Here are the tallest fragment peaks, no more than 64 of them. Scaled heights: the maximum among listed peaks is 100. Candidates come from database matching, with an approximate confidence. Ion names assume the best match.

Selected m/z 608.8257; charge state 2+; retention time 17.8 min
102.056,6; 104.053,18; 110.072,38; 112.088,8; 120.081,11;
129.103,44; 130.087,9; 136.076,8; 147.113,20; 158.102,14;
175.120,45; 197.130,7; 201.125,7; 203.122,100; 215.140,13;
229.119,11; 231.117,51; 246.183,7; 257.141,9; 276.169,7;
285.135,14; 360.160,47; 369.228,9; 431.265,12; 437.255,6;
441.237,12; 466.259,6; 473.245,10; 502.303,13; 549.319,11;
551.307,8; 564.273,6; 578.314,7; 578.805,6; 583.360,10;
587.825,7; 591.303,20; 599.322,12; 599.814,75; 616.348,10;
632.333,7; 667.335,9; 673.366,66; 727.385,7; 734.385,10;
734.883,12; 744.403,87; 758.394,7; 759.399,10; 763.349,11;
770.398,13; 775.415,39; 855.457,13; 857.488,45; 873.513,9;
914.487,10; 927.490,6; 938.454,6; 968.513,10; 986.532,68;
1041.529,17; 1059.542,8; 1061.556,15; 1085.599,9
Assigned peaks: immonium E 102.056, immonium M 104.053, y1-H2O 129.103, y1-NH3 130.087, y1 147.113, VE-CO internal 201.125, a2 203.122, VE internal 229.119, b2 231.117, y2 246.183, b3 360.160, y4 431.265, b4 473.245, y5 502.303, y6-NH3 599.322, prec-H2O²⁺ 599.814, y6 616.348, y7 673.366, y8 744.403, y9 857.488, y10-H2O 968.513, y10 986.532, y11 1085.599
First choice: MVELAGNAGQVK [very high, 99%]
PTMs: none
Calculated monoisotopic mass: 1215.6282 Da
Matched intensity: 60%
Bond coverage: 10 of 11
Protein's organism: Methanococcus maripaludis
Neutral mass: 1215.637 Da

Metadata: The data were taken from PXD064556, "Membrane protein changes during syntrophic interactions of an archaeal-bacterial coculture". The study's record names Nitratidesulfovibrio vulgaris str. Hildenborough and Methanococcus maripaludis S2. Sample details: material: whole cells; medium: CCMA medium, anaerobic, 37 °C; time: stationary phase. Enzymatic digestion was performed using trypsin. Mass spectrometer Orbitrap Exploris 480, fragmentation HCD.